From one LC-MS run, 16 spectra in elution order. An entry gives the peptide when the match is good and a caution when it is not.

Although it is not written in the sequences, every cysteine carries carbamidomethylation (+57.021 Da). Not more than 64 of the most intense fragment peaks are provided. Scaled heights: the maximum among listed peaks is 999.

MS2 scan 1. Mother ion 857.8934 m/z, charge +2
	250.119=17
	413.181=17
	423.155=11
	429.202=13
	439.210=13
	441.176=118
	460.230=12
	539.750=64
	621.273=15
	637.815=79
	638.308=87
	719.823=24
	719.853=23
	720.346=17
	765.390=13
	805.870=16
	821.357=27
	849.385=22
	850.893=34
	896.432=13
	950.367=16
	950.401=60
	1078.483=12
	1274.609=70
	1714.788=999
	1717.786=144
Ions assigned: y5 at 621.27 | y7 at 821.36 | y8 at 950.40 | y9 at 1078.48 | y9^2 at 539.75 | y11 at 1274.61 | y11^2 at 637.82 | b3 at 441.18 | b6 at 765.39 | b7-NH3^2 at 439.21 | a2 at 250.12 | a3 at 413.18 | precursor-NH3^2 at 849.39 | precursor at 1714.79
Interpretation: NYYPVKEAENSNMR
P(correct): 90%
Bond coverage: 5 of 13
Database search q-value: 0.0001
Neutral mass: 1713.772 Da

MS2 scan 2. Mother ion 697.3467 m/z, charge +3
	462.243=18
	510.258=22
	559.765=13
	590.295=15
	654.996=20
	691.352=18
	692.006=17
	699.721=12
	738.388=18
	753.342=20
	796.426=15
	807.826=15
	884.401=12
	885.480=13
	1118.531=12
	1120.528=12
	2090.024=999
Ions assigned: y5 at 590.30 | y6 at 753.34 | y9 at 1118.53 | y9^2 at 559.77 | b8 at 885.48 | precursor-H2O^3 at 691.35 | precursor at 2090.02
Interpretation: ERGITINTSHVEYETANR
P(correct): 60%
Neutral mass: 2089.018 Da

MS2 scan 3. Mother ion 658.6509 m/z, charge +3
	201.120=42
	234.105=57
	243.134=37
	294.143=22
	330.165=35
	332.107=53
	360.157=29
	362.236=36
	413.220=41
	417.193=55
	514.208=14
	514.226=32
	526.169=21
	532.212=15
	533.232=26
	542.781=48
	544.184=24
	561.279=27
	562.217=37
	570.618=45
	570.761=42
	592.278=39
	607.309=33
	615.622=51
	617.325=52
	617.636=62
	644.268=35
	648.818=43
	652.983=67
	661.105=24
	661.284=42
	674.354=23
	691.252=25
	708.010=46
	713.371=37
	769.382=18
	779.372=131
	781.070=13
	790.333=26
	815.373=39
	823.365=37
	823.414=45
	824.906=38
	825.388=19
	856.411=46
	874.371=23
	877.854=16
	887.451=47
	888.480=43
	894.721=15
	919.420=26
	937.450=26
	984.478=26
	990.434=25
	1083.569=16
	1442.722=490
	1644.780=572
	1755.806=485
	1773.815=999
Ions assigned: y3 at 362.24 | y6 at 769.38 | y7 at 856.41 | y9 at 1083.57 | y12 at 1442.72 | y13^2 at 779.37 | y14 at 1644.78 | y15 at 1773.82 | b2 at 201.12 | b3 at 330.17 | b4 at 417.19 | b9 at 990.43 | y10-NH3^2 at 607.31 | y15-H2O at 1755.81 | b5-H2O at 514.21 | precursor-NH3^3 at 652.98 | LE internal at 243.13 | ESD internal at 332.11 | PDF internal at 360.16 | PDFVKS internal at 674.35
Interpretation: SLESDPDFVKSYEDSKK
P(correct): 99%
Bond coverage: 9 of 16
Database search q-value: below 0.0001
Neutral mass: 1972.931 Da

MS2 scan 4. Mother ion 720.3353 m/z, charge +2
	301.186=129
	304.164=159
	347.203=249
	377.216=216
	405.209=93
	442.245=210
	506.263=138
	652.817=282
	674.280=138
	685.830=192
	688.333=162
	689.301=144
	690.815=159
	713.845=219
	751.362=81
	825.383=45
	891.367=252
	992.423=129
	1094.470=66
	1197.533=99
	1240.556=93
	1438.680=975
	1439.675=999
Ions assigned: y5 at 689.30 | y7 at 891.37 | y8 at 992.42 | b3 at 347.20 | b7 at 751.36 | precursor-CH4SO^2 at 688.33
Interpretation: AKFTTSDYGM(ox)FR
P(correct): 90%
Bond coverage: 4 of 11
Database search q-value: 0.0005
Neutral mass: 1438.656 Da

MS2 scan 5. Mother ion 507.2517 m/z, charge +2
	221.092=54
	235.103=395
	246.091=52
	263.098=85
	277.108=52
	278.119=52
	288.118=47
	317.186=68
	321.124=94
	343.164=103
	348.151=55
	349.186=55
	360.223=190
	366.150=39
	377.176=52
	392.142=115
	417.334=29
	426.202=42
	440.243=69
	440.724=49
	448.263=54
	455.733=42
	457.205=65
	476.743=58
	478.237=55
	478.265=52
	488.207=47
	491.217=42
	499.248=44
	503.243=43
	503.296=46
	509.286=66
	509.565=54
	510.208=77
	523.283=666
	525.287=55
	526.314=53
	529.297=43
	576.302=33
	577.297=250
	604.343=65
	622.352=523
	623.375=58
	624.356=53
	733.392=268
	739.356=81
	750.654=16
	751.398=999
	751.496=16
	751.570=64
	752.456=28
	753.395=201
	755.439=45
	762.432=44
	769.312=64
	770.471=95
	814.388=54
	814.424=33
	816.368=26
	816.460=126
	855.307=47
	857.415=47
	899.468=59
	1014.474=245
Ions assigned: y4 at 360.22 | y5 at 523.28 | y6 at 622.35 | y7 at 751.40 | b2 at 263.10 | b3 at 392.14 | b4 at 491.22 | y7-H2O at 733.39 | y8-H2O^2 at 440.72 | a2 at 235.10 | YG internal at 221.09
Interpretation: DFEVYGGVK
P(correct): 99%
Bond coverage: 4 of 8
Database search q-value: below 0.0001
Neutral mass: 1012.489 Da

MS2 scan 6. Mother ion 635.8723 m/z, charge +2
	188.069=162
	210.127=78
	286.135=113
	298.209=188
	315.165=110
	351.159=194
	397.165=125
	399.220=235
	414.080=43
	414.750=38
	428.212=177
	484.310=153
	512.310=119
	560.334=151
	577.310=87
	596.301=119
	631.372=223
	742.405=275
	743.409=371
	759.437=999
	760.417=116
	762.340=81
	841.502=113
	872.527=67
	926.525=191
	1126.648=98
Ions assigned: y5 at 560.33 | y6 at 631.37 | y7 at 759.44 | y8 at 872.53 | b3 at 286.14 | b4 at 399.22 | b5 at 512.31 | y7-NH3 at 742.41 | y9-H2O^2 at 484.31 | ALI internal at 298.21 | DKA internal at 315.17
Interpretation: VDALIQAVDKAK
P(correct): 90%
Bond coverage: 5 of 11
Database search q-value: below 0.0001
Neutral mass: 1269.730 Da

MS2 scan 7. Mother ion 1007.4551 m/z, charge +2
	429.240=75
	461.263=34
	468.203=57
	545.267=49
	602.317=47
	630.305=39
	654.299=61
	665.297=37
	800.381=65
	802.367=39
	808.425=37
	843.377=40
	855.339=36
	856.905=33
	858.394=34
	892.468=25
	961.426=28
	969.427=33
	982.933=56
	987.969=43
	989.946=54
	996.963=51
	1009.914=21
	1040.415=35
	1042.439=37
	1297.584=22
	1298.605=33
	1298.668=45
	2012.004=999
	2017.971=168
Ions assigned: y4 at 461.26 | y9 at 1040.42 | y12 at 1297.58 | b4 at 429.24 | b6 at 630.31 | b8-H2O at 800.38 | b9-NH3 at 858.39
Interpretation: SVELNSSTGVCCAGMNSLK
P(correct): 90%
Bond coverage: 5 of 18
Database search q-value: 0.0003
Neutral mass: 2012.896 Da

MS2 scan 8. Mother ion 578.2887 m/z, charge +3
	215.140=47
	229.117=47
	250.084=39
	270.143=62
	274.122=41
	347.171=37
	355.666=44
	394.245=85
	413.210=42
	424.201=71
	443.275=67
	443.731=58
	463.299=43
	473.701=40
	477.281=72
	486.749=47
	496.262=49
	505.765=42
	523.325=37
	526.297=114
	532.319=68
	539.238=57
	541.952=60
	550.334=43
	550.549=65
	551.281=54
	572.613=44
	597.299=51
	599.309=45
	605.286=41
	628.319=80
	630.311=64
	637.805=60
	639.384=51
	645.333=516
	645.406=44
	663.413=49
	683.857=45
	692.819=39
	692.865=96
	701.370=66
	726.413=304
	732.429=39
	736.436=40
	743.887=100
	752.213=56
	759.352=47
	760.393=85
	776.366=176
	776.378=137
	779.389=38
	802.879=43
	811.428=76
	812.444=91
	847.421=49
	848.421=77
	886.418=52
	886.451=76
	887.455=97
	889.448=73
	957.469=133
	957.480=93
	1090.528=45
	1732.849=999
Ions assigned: y3 at 413.21 | y4 at 526.30 | y5 at 639.38 | y6 at 726.41 | y7 at 886.45 | y7^2 at 443.73 | y8 at 957.48 | y14^2 at 802.88 | b3 at 347.17 | b6 at 645.33 | b7 at 776.38 | b8 at 847.42 | b6-NH3 at 628.32 | b7-NH3 at 759.35 | b10-NH3^2 at 539.24 | precursor-NH3^3 at 572.61 | precursor at 1732.85
Interpretation: KAM(ox)LANMACSLIEHK
P(correct): 99%
Bond coverage: 9 of 14
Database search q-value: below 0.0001
Neutral mass: 1731.844 Da
Probably mixed in: IHLVSICTPNSFKPTHVTEK (4+), giving b4 at 463.30 | b5 at 550.33 | b6 at 663.41 | y7 at 811.43

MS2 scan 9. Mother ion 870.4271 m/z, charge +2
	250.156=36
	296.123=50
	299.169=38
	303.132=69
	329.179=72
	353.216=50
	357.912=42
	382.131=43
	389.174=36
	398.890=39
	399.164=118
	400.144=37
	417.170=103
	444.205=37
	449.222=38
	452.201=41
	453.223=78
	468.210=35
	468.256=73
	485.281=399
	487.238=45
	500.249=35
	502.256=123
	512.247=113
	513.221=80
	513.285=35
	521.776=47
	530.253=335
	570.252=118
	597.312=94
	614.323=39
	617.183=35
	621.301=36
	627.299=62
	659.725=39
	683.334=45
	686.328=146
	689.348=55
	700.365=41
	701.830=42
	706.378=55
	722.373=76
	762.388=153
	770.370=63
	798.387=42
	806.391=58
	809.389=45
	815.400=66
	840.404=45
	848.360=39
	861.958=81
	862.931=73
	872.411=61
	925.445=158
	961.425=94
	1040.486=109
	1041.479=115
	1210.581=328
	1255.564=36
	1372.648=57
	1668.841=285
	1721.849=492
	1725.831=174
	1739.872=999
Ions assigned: y4 at 485.28 | y7 at 762.39 | y8 at 925.45 | y9 at 1040.49 | y11 at 1210.58 | b3 at 303.13 | b4 at 417.17 | b5 at 530.25 | b7 at 700.37 | b8 at 815.40 | b12 at 1255.56 | y4-NH3 at 468.26 | b4-H2O at 399.16 | b4-NH3 at 400.14 | b5-H2O at 512.25 | b5-NH3 at 513.22 | b6-NH3 at 570.25 | b7-NH3 at 683.33 | b9-NH3 at 961.43 | a4 at 389.17 | TNL internal at 329.18
Interpretation: SNTNLGLDYGGYPNVR
P(correct): 90%
Bond coverage: 7 of 15
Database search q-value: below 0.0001
Neutral mass: 1738.840 Da

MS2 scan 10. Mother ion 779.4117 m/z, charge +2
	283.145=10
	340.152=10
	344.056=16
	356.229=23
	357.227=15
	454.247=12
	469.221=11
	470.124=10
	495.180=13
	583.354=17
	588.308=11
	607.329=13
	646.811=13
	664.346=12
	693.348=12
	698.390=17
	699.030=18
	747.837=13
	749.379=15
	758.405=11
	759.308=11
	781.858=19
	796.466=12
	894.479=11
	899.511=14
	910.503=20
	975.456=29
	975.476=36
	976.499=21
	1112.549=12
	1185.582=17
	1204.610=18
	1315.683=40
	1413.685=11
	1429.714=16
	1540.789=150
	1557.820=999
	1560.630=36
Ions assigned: y7 at 975.48 | y10 at 1315.68 | y11 at 1429.71 | b3 at 356.23 | b5 at 583.35 | b7 at 796.47 | b8 at 910.50 | y9-NH3 at 1185.58 | precursor at 1557.82
Interpretation: KNLNLNVNYFYR
P(correct): 90%
Bond coverage: 6 of 11
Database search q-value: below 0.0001
Neutral mass: 1556.809 Da

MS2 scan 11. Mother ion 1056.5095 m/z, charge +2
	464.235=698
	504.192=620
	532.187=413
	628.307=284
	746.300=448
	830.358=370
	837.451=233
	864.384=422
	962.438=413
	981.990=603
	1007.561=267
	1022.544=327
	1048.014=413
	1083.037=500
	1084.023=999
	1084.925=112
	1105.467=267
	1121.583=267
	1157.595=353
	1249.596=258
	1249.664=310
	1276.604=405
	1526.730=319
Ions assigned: y4 at 464.24 | y7 at 837.45 | y9 at 1007.56 | y10 at 1121.58 | y12 at 1249.66 | b5 at 504.19 | b11 at 1105.47 | b7-H2O at 746.30 | precursor-NH3^2 at 1048.01
Interpretation: TESGEM(ox)IVGANGLPLYTDTK
P(correct): 90%
Bond coverage: 6 of 19
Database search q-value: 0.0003
Neutral mass: 2111.004 Da

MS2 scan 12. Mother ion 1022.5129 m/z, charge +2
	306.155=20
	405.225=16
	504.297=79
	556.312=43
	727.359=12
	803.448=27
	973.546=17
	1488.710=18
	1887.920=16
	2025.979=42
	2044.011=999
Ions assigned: y2 at 306.16 | y3 at 405.23 | y4 at 504.30 | y7 at 803.45 | y9 at 973.55 | y14 at 1488.71 | y18 at 1887.92 | b6 at 556.31 | b8 at 727.36 | precursor at 2044.01
Interpretation: VGQTGIGNNDDAVEGIVVMR
P(correct): 90%
Bond coverage: 8 of 19
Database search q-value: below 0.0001
Neutral mass: 2043.011 Da

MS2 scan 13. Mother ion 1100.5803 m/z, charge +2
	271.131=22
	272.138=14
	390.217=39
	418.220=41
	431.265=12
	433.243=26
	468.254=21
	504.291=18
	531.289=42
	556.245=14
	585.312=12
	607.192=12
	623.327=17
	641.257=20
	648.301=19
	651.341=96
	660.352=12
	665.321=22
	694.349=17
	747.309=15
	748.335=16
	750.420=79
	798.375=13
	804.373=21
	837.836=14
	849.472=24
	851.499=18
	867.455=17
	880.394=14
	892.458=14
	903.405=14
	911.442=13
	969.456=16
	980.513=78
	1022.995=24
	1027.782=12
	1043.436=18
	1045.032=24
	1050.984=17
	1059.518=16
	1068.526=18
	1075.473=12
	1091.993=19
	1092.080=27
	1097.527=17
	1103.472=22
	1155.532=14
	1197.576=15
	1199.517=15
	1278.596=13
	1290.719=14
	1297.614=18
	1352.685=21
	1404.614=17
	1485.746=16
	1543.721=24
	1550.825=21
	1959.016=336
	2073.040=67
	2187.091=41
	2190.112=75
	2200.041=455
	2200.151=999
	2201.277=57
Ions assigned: y4 at 431.27 | y6 at 651.34 | y7 at 750.42 | y8 at 849.47 | y12 at 1290.72 | y18 at 1959.02 | b4 at 468.25 | b6-H2O at 665.32 | b8-H2O at 892.46 | precursor-NH3^2 at 1092.08
Interpretation: LQPESQNLNEVVVVGYGVQK
P(correct): 90%
Bond coverage: 7 of 19
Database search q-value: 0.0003
Neutral mass: 2199.146 Da

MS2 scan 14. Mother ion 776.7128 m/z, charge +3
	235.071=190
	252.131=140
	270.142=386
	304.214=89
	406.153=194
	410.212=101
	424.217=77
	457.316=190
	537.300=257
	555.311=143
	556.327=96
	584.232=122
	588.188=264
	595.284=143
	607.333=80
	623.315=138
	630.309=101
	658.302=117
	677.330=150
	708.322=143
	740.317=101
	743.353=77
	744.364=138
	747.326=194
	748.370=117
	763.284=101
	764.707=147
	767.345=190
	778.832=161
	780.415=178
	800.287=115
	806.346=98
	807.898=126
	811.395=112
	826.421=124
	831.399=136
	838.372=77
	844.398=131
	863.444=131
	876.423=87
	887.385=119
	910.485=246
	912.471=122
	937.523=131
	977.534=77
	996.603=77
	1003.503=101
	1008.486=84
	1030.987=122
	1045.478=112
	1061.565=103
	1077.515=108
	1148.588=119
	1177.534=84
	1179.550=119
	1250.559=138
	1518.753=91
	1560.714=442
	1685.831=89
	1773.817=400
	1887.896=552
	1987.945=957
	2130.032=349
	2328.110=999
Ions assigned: y7 at 910.49 | y12^2 at 743.35 | y15 at 1773.82 | y17 at 1987.95 | y19 at 2130.03 | b3 at 270.14 | b6 at 555.31 | b11 at 1045.48 | b20^2 at 1077.52 | y11-NH3^2 at 677.33 | b3-H2O at 252.13 | b5-H2O at 424.22 | b6-H2O at 537.30 | precursor at 2328.11
Interpretation: TPAATISSNDSMEIVMTKFER
P(correct): 90%
Bond coverage: 8 of 20
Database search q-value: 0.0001
Neutral mass: 2327.117 Da

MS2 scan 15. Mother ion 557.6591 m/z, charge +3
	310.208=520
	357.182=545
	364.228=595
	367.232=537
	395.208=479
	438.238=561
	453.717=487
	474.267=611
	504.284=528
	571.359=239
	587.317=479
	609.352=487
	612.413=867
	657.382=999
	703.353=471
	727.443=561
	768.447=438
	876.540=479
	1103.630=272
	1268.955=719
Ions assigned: y5 at 612.41 | y6 at 727.44 | y6^2 at 364.23 | y8^2 at 474.27 | y10 at 1103.63 | y12^2 at 657.38 | PIVG internal at 367.23 | PIVGYG internal at 587.32
Interpretation: MILPIVGYGDPVLRK
P(correct): 90%
Bond coverage: 5 of 14
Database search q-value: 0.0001
Neutral mass: 1669.955 Da

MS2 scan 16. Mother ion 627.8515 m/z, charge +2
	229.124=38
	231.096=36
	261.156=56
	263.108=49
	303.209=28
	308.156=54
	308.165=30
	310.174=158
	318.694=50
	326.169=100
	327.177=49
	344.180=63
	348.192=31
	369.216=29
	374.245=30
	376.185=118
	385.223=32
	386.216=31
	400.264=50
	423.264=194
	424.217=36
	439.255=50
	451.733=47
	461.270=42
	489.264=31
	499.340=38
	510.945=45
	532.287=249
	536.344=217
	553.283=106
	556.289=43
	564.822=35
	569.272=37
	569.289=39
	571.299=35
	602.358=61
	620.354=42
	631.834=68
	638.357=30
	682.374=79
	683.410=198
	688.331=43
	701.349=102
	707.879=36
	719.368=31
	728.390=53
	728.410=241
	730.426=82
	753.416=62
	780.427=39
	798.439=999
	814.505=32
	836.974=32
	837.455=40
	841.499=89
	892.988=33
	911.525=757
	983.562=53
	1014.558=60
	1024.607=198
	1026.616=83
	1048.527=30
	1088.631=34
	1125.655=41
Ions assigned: y2 at 310.17 | y3 at 423.26 | y4 at 536.34 | y5 at 683.41 | y6 at 798.44 | y7 at 911.53 | y8 at 1024.61 | y9 at 1125.66 | b2 at 231.10 | b3 at 344.18 | b6 at 719.37 | y6-H2O at 780.43 | b3-H2O at 326.17 | b4-H2O at 439.26 | b6-H2O at 701.35 | FIL internal at 374.25 | LDF internal at 376.19
Interpretation: ETILDFILYK
P(correct): 99%
Bond coverage: 8 of 9
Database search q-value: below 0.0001
Neutral mass: 1253.688 Da
Probably mixed in: RLDFPVLAAPAVTFGDITEVPKR (4+), giving y3 at 400.26 | b4 at 532.29 | b6 at 728.41 | b9 at 983.56 | y9 at 1014.56

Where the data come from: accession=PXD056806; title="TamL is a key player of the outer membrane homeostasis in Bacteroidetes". Sample: Flavobacterium johnsoniae. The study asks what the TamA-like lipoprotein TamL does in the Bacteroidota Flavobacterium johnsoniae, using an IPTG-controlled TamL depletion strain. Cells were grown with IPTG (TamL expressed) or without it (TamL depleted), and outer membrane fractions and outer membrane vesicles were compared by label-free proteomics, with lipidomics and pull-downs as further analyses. The protease here was trypsin. Spectra were acquired on timsTOF Pro.